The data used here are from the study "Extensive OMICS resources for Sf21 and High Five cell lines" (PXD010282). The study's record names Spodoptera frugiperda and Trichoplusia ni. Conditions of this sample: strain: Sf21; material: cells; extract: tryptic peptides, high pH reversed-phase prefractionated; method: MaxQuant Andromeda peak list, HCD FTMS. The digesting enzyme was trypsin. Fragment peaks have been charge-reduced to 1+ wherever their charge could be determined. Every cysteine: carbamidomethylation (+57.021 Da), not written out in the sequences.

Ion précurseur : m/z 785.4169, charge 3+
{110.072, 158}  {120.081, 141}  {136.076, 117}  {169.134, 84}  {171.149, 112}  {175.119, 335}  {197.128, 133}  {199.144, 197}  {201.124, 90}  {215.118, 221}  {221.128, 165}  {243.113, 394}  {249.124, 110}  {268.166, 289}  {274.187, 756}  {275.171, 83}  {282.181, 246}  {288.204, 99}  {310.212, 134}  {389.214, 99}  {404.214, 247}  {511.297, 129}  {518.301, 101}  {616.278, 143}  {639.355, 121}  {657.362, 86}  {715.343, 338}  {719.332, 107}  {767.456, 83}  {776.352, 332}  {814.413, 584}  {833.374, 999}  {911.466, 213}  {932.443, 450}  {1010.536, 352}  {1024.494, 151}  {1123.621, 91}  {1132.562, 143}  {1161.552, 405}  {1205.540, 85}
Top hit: VVVECGAVPVLVSLVGGGASDDVR (confidence 0.99)
Elemental formula: C101H172N28O34S
Calculated mass: 2353.2311 Da
Protein match: Importin subunit alpha (LOC118268141, A0A2H1WUS7)
Residues: 148-171
Organism: Spodoptera frugiperda
Observed mass: 2353.229 Da
Order taken from the database: V3-A7, S13-L14, G18-D21
Ion assignments: y1 175.119; y2 274.187; y3 389.214; y7 719.332; y8 776.352; y9 833.374; y10 932.443; y12 1132.562; b2 199.144; b7 715.343; b8 814.413; b9 911.466; b10 1010.536; b11 1123.621; a2 171.149; VP-CO internal 169.134; VP internal 197.128; SL internal 201.124; AVP internal 268.166; PVL internal 310.212